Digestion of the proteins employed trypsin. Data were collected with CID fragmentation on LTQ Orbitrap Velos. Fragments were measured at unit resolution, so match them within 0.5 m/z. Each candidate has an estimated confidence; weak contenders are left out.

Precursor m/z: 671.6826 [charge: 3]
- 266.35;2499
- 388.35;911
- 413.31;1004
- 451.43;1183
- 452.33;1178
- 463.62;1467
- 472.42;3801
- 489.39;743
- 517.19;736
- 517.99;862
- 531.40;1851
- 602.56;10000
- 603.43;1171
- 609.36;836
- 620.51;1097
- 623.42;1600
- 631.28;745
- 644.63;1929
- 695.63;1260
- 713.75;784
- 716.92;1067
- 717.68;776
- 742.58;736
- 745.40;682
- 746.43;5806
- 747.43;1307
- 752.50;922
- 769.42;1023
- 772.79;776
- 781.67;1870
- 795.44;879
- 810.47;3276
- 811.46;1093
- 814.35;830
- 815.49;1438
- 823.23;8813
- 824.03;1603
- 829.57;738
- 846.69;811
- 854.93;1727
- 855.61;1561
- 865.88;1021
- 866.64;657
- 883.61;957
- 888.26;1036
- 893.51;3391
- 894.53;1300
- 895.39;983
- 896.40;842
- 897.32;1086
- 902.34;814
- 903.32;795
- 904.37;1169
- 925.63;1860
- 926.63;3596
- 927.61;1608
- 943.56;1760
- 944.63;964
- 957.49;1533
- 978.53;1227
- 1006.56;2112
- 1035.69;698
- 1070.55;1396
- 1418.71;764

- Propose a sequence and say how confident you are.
  (+304.21)-M(+15.99)ENDFLPSLDLSRR
ID confidence: 99%

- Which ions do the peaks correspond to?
  266.35,y4^2+
472.42,y8^2+
531.40,y4
602.56,y10^2+
716.92,y12^2+
781.67,y13^2+
810.47,b4
811.46,b4 isotope
829.57,y7-NH3
943.56,y8
944.63,y8 isotope
957.49,b5
1070.55,b6

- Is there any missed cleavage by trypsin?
  The number of missed sites is 1: after R13.